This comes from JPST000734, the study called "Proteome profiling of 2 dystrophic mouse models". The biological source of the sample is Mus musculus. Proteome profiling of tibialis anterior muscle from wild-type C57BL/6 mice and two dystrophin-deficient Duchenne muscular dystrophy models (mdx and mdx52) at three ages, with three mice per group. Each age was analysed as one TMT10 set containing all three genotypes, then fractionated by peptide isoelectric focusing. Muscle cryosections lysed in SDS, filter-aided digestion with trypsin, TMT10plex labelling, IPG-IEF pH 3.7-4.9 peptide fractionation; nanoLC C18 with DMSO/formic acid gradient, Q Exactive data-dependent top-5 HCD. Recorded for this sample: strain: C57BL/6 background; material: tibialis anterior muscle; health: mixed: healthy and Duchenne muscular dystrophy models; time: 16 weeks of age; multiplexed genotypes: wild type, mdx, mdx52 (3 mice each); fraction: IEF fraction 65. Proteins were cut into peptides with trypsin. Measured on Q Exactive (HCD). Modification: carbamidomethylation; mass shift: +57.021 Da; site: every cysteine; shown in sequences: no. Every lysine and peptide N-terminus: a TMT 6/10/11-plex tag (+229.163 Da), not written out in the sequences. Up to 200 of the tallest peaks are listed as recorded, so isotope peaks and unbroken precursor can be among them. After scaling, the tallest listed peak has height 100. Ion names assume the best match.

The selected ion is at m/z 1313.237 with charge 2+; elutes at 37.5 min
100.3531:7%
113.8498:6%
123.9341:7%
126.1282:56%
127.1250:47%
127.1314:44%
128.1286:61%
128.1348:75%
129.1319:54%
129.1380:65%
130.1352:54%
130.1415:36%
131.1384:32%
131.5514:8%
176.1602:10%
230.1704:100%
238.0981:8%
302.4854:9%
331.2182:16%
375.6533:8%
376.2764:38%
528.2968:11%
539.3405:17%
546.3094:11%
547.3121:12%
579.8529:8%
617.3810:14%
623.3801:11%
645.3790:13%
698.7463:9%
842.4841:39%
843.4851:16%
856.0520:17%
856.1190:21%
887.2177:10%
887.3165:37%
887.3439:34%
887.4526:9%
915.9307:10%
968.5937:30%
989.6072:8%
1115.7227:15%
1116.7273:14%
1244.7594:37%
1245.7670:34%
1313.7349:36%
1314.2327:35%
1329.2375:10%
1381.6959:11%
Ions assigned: 376.2764 y_1 +K, 539.3405 y_2 +Y, 842.4841 y_5 +TTT, 1381.6959 y_10, 331.2182 b_1 +T, 546.3094 b_3 +QS, 645.3790 b_4 +V, 1115.7227 b_6 +LK, 1244.7594 b_7 +E, 528.2968 b_3-H2O, 617.3810 a_4, 230.1704 whole tag, 126.1282 tag reporter, 127.1250 tag reporter, 127.1314 tag reporter, 128.1286 tag reporter, 128.1348 tag reporter, 129.1319 tag reporter, 129.1380 tag reporter, 130.1352 tag reporter, 130.1415 tag reporter, 131.1384 tag reporter, 843.4851 y_5 isotope, 1116.7273 b_6 isotope, 1245.7670 b_7 isotope
Peptide matches: {"TQSVLKEPEPTDTTTYK": "firm"}
Modified residues: only the fixed ones; Calculated mass: 2624.4517 Da; Matched intensity: 72%; Backbone bonds with an ion: 8 of 16; From protein: NADH dehydrogenase [ubiquinone] flavoprotein 3, mitochondrial (Ndufv3, Q8BK30); Protein positions: 52-68; Observed mass: 2624.459 Da